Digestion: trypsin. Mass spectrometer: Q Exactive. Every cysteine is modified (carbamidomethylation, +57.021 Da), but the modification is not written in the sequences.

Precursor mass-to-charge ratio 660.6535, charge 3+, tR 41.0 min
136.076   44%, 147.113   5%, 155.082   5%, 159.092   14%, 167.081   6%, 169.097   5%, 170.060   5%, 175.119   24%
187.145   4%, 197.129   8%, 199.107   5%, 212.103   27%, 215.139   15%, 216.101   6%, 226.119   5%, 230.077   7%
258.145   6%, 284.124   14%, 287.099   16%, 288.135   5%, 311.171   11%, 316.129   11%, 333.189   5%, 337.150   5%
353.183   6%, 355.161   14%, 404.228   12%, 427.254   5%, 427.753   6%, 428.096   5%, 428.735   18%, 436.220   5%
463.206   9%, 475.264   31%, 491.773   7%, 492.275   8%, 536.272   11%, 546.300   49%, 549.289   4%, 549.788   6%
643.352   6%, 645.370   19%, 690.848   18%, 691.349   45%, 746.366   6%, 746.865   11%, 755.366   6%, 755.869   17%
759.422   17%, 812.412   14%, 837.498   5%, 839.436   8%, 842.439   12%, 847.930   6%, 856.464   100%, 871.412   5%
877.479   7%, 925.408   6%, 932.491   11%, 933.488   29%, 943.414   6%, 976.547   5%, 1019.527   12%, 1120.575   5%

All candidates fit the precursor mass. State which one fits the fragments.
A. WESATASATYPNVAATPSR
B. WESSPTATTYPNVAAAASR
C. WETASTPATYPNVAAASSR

B, sequence WESSPTATTYPNVAAAASR. Matches (b and y ions) = 2 for A, 11 for B and 3 for C.

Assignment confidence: 99%
Interpreted peaks:
856.464 y9
546.300 y6
136.076 immonium Y
475.264 y5
212.103 int PN
175.119 y1
645.370 y7
428.735 y9^2+
159.092 immonium W
1019.527 y10
404.228 y4
316.129 b2
311.171 int PNV
839.436 y9-NH3
943.414 b9-H2O
333.189 y3
288.135 a2
1120.575 y11
199.107 int PT